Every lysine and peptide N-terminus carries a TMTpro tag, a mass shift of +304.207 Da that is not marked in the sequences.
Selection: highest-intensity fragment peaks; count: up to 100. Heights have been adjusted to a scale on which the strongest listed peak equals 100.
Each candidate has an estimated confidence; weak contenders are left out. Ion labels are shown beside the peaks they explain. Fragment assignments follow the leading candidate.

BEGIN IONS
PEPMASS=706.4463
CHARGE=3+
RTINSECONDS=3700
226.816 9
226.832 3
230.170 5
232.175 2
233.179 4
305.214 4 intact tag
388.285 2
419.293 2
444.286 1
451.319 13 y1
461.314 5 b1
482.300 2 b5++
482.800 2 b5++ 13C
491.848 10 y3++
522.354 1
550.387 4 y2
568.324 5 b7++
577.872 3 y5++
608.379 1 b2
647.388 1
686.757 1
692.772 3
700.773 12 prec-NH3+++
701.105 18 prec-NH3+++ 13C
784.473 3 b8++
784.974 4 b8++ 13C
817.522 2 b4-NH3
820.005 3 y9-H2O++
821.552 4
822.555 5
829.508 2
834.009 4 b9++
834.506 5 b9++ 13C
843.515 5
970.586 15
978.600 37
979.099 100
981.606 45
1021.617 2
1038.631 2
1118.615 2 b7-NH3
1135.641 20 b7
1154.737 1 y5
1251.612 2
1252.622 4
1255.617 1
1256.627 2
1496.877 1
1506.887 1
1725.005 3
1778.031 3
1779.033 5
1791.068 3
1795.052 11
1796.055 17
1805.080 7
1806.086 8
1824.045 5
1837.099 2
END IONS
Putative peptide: RFLLEGDKVK
Confidence: near certain, 99%
Elemental formula: C79[13C]21H168N18[15N]6O24
Calculated mass: 2116.3190 Da
Error: -0.9 ppm
Matched intensity: 27%
Bonds covered: 6 of 9
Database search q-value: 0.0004
Protein match: Translation initiation factor IF-3 (infC, Q6MMK9)
Species: Bdellovibrio bacteriovorus
Observed mass: 2116.317 Da
Residues whose order the peaks leave open: L3-E5, G6-D7

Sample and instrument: Taxonomy: Bdellovibrio bacteriovorus HD100. The sample: strain: HD100 and K-12 MG1655; material: cell pellet; genotype: wild type; medium: Ca/HEPES buffer. Protease for the digest: trypsin. Acquisition was done on Orbitrap Fusion Lumos.